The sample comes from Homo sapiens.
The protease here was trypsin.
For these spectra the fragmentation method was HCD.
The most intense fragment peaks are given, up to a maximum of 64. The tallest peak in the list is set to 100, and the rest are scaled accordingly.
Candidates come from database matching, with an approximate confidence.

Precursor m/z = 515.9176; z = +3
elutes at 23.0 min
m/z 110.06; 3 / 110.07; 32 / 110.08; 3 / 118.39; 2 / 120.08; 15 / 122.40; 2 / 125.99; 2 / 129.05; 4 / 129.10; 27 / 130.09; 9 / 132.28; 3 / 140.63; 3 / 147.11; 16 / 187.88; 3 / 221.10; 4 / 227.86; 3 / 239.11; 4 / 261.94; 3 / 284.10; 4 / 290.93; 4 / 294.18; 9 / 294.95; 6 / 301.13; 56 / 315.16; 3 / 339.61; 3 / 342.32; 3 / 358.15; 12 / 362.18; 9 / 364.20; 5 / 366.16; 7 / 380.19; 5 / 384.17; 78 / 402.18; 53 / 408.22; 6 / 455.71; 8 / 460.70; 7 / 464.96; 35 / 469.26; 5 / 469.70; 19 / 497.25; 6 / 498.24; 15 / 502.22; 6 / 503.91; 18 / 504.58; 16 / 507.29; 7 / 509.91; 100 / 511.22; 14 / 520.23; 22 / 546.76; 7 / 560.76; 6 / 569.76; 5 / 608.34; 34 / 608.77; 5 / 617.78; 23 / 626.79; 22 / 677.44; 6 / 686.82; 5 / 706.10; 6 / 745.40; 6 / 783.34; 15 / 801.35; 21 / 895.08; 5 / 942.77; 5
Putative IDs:
1. ENQRGSEHTVNFK, 99%
Mods: none
Molecular formula: C64H100N22O23
Calculated mass: 1544.7332 Da
Error: -1.4 ppm
Source protein: Carbonic anhydrase-related protein (CA8, P35219)
Position in protein: 122-134
Measured neutral mass: 1544.731 Da
Fragment ions: 110.07 = immonium H, 120.08 = immonium F, 129.10 = y1-H2O, 130.09 = y1-NH3, 147.11 = y1, 221.10 = int HT-H2O, 239.11 = int HT, 294.18 = y2, 315.16 = int TVN, 364.20 = y6-H2O++, 408.22 = y3, 460.70 = b8-H2O++, 469.70 = b8++, 507.29 = y4, 509.91 = precursor-H2O+++, 511.22 = b4-NH3, 520.23 = b9++, 560.76 = b10-H2O++, 569.76 = b10++, 608.34 = y5, 617.78 = b11-H2O++, 626.79 = b11++, 745.40 = y6, 783.34 = b7-H2O, 801.35 = b7